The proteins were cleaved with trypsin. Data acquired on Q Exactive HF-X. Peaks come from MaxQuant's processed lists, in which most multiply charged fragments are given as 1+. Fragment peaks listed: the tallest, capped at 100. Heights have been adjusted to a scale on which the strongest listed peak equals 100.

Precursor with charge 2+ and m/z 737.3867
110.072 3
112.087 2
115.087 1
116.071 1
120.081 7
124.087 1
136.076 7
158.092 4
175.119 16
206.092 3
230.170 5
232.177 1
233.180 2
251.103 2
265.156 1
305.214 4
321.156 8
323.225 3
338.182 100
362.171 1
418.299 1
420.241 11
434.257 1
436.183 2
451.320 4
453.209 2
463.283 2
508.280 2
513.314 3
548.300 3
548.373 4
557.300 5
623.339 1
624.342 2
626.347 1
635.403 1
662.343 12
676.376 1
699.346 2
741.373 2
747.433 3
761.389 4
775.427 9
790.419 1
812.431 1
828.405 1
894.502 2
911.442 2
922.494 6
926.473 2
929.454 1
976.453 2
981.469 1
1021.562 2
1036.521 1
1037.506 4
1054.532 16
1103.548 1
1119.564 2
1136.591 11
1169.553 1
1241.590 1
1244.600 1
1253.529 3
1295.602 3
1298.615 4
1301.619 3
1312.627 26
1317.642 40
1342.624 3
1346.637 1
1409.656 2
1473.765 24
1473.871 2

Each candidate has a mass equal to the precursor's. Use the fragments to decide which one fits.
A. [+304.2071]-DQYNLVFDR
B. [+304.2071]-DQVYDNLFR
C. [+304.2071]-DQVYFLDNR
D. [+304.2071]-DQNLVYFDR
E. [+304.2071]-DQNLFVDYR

E

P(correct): 0.99
Ions assigned: immonium R-NH3 = 112.09, immonium F = 120.08, immonium Y = 136.08, y1-NH3 = 158.09, y1 = 175.12, whole tag = 305.21, y2-NH3 = 321.16, y2 = 338.18, int. FVD = 362.17, b1 = 420.24, y3-NH3 = 436.18, y3 = 453.21, b2 = 548.30, b3 = 662.34, y5 = 699.35, a4 = 747.43, b4 = 775.43, y6 = 812.43, a5 = 894.50, b5 = 922.49, y7 = 926.47, b6 = 1021.56, y8-H2O = 1036.52, y8-NH3 = 1037.51, y8 = 1054.53, b7-NH3 = 1119.56, b7 = 1136.59, parent = 1473.77